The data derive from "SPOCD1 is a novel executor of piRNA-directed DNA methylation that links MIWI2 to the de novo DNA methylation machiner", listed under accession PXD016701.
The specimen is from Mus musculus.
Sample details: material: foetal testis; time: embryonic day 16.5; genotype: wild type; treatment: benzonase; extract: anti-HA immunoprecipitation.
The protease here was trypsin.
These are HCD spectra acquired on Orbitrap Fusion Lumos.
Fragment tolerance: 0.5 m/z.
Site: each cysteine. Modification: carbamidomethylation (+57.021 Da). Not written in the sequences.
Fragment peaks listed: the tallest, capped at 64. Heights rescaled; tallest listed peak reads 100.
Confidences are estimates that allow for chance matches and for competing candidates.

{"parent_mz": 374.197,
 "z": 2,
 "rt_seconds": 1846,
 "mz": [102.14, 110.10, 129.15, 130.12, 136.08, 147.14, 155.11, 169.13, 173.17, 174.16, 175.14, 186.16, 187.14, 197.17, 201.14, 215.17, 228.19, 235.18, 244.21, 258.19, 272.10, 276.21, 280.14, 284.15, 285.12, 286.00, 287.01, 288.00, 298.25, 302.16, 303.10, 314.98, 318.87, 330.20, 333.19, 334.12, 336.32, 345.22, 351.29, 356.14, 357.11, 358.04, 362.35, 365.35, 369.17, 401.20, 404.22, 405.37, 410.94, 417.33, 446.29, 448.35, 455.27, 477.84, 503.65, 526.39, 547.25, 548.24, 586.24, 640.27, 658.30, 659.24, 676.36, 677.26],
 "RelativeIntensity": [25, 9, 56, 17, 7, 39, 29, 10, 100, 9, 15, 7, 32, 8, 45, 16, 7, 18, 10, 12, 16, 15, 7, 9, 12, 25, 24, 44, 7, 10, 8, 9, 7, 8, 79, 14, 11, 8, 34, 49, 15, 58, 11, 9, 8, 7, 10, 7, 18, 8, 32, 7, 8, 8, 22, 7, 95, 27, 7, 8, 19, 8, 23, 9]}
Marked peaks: y1 = 147.14, y2 = 276.21, y3 = 333.19, y4 = 446.29, y5 = 547.25, y6 = 676.36, b2 = 201.14, b3 = 302.16, y1-H2O = 129.15, y2-H2O = 258.19, b3-H2O = 284.15, a2 = 173.17, parent-H2O++ = 365.35, y5 iso1 = 548.24, y6 iso1 = 677.26
Ranking:
  AETIGEK (0.99)
PTMs: none
Bond coverage: 6 of 6
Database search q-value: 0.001
Protein's organism: Mus musculus